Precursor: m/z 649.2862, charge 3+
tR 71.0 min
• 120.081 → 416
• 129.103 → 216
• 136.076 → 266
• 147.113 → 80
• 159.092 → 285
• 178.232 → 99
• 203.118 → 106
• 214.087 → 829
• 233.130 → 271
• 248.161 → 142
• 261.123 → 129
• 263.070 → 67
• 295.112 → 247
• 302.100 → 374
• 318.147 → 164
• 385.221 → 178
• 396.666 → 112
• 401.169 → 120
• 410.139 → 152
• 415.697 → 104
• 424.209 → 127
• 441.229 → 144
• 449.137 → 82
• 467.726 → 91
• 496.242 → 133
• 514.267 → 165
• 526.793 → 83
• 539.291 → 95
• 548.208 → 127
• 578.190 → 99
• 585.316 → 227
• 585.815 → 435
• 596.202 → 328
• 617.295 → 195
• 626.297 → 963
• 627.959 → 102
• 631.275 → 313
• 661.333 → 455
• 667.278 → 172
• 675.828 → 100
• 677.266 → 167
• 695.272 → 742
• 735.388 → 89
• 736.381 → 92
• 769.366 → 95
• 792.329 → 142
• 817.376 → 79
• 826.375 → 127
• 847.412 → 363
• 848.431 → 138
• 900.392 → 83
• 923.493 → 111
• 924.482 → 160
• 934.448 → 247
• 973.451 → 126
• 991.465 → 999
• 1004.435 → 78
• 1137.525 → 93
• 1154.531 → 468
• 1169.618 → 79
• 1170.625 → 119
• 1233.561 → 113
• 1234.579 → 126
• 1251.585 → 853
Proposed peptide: FM(+15.99)DGEVPYGSWFEHTK [confident]
Modified residues: oxidation on M2
Elemental formula: C90H120N20O27S
Calculated monoisotopic mass: 1944.8353 Da
Error: +0.8 ppm
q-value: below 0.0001
Precursor neutral mass: 1944.837 Da
Ions assigned:
120.081 Imm-F
129.103 y(1)-H2O+
136.076 Imm-Y
147.113 y(1)+
159.092 Imm-W
233.130 int. PY-CO
248.161 y(2)+
261.123 int. PY
263.070 int. M(+15.99)D
295.112 b(2)+
302.100 int. DGE
318.147 int. PYG
385.221 y(3)+
401.169 int. DGEV
410.139 b(3)+
415.697 y(6)-NH3++
424.209 y(6)++
449.137 int. M(+15.99)DGE
467.726 y(7)++
496.242 y(8)++
514.267 y(4)+
578.190 b(5)-H2O+
596.202 b(5)+
617.295 y(10)-H2O++
626.297 y(10)++
627.959 parent-CH4SO+++
631.275 b(6)-CH4SO+
661.333 y(5)+
667.278 a(6)+
675.828 y(11)++
677.266 b(6)-H2O+
695.272 b(6)+
792.329 b(7)+
817.376 y(14)-H2O++
826.375 y(14)++
847.412 y(6)+
934.448 y(7)+
973.451 y(8)-H2O+
991.465 y(8)+
1154.531 y(9)+
1233.561 y(10)-H2O+
1251.585 y(10)+

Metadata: Digestion was done with trypsin. The peptide ions were fragmented by HCD; the mass spectrometer was Orbitrap Fusion Lumos.